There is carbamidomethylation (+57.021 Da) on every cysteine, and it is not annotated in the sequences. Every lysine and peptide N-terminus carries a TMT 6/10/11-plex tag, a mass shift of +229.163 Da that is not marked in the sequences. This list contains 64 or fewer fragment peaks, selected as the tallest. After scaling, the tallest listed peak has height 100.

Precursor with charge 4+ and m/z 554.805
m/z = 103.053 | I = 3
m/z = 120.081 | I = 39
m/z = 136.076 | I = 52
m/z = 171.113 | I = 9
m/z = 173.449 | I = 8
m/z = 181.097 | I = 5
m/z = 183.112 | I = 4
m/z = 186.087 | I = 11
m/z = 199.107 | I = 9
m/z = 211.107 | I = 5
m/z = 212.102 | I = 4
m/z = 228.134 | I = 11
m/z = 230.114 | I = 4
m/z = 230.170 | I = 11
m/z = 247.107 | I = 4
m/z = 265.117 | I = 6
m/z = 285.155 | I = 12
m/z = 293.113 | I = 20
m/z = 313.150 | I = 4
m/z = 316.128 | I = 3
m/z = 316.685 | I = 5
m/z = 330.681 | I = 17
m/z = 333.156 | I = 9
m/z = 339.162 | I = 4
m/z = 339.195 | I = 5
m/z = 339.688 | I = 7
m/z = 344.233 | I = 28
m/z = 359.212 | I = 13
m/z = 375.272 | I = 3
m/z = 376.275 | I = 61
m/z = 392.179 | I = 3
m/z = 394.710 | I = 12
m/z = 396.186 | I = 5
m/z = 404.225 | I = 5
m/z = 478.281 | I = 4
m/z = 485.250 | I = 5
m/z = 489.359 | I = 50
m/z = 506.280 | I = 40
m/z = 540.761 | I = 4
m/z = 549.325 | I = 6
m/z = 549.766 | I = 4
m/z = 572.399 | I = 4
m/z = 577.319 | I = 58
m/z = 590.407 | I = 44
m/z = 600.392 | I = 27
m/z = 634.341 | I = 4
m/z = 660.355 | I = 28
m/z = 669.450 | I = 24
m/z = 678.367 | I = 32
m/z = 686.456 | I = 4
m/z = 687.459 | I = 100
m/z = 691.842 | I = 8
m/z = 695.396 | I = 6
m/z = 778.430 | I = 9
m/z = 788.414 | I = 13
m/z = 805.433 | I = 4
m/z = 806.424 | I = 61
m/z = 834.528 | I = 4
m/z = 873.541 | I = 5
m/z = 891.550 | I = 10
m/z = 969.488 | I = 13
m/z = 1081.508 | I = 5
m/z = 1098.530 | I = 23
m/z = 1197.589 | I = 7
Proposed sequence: EFATQYEVQGFPTIK, high
Elemental formula: C98[13C]8H160N20[15N]2O29
Theoretical neutral mass: 2215.1931 Da
Share of listed intensity explained: 84%
Bonds covered: 14 of 14
Annotation: 120.081 imm(F) | 136.076 imm(Y) | 171.113 internal PT-CO | 181.097 internal PT-H2O | 186.087 internal QG | 199.107 internal PT | 212.102 internal TQ-H2O | 228.134 internal VQ | 230.114 internal TQ | 230.170 whole tag | 265.117 internal YE-CO | 285.155 internal VQG | 293.113 internal YE | 333.156 internal QGF | 344.233 y4^2 | 359.212 b1 | 376.275 y1 | 392.179 internal YEV | 478.281 a2 | 489.359 y2 | 506.280 b2 | 549.325 a3 | 572.399 y3-H2O | 577.319 b3 | 590.407 y3 | 660.355 b4-H2O | 669.450 y4-H2O | 678.367 b4 | 687.459 y4 | 778.430 a5 | 788.414 b5-H2O | 806.424 b5 | 834.528 y5 | 873.541 y6-H2O | 891.550 y6 | 969.488 b6 | 1081.508 b7-NH3 | 1098.530 b7 | 1197.589 b8

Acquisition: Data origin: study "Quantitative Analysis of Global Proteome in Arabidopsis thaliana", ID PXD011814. Sample origin: Arabidopsis thaliana. The sample: material: seedling. Digested with trypsin. Instrument = Q Exactive; fragmentation = HCD.